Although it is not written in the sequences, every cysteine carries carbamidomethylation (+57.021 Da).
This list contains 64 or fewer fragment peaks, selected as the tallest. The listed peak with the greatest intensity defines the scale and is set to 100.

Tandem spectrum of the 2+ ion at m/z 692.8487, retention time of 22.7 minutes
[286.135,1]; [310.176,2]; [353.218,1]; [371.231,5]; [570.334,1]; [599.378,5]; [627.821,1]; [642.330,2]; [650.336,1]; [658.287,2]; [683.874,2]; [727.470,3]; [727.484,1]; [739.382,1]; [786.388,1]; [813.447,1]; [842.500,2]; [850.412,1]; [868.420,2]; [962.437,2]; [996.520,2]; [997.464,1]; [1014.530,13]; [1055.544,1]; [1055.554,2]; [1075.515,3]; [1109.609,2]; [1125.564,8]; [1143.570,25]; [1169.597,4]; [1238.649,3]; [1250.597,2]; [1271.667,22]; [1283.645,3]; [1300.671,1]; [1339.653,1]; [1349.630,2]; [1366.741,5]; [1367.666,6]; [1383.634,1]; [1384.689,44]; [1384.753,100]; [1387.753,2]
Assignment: TNNNQDKFLYK [fairly confident, 90%]
Modified residues: none; Formula: C61H93N17O20; Calculated mass: 1383.6783 Da; Mass error: +3.3 ppm; Measured neutral mass: 1383.683 Da
Matched peaks: 310.176 -> y(2)+; 570.334 -> y(4)+; 642.330 -> y(10)++; 813.447 -> y(6)+; 962.437 -> b(8)+; 1055.554 -> y(8)+; 1075.515 -> b(9)+; 1169.597 -> y(9)+; 1283.645 -> y(10)+; 1384.689 -> prec+

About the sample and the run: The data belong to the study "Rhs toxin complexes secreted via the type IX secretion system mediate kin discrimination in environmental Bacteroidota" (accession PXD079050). Derived from Chryseobacterium nematophagum. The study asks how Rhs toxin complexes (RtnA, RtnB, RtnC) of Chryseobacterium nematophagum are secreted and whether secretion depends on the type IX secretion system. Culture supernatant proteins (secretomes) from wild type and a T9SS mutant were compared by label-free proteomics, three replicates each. The sample: material: culture supernatant (secreted proteins); time: overnight culture; extract: TCA precipitation. Digestion was done with trypsin. Data acquired on timsTOF HT.